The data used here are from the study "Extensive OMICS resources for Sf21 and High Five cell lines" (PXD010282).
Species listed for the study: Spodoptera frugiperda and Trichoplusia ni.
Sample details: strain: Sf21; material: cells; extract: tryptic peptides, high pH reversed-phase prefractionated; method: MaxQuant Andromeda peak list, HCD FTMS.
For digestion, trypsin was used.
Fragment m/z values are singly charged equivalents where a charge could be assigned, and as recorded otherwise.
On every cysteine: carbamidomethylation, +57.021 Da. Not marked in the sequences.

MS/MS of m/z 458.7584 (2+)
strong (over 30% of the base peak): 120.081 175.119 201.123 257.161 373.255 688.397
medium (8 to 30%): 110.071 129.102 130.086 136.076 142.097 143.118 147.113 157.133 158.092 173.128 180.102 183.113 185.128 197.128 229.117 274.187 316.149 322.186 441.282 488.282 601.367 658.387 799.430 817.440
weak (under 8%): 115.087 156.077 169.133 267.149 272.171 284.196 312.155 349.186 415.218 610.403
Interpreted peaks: 175.119 (y(1) +R), 274.187 (y(2) +V), 373.255 (y(3) +V), 488.282 (y(4) +D), 601.367 (y(5) +L), 688.397 (y(6) +S), 817.440 (y(7) +E), 229.117 (b(2) +VE), 316.149 (b(3) +S), 158.092 (y(1)-NH3), 257.161 (y(2)-NH3), 799.430 (y(7)-H2O), 201.123 (a(2)), 415.218 (internal SLDV)
First choice: VESLDVVR, 99%
Chemical formula: C39H69N11O14
Calculated mass: 915.5025 Da
Precursor error: -0.3 ppm
Matched intensity: 56%
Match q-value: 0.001